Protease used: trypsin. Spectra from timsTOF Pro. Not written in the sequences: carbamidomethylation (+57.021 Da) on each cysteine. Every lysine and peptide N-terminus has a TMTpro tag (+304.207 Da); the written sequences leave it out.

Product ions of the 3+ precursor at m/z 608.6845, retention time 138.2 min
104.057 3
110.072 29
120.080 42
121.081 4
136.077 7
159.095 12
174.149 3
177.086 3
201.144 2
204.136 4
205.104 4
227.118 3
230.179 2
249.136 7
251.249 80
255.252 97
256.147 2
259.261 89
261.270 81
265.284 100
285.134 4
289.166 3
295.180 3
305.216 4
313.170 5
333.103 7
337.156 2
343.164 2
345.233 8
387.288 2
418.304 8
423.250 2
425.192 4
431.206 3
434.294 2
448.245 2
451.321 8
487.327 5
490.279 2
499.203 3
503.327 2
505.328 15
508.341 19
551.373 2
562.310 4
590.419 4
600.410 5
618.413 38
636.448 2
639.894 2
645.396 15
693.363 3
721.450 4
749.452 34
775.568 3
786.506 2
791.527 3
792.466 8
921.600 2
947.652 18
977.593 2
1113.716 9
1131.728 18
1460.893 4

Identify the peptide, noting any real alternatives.
LSLMPWFHGK
Confidence in the match: near certain, 99%
Other contenders: none found

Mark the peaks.
* 451.32 = y1
* 508.34 = y2
* 645.40 = y3
* 792.47 = y4
* 505.33 = b2
* 618.41 = b3
* 749.45 = b4
* 434.29 = y1-17
* 600.41 = b3-18
* 590.42 = a3
* 431.21 = int PWF
* 110.07 = imm(H)
* 120.08 = imm(F)
* 305.22 = tag ion

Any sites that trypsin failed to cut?
No site was missed.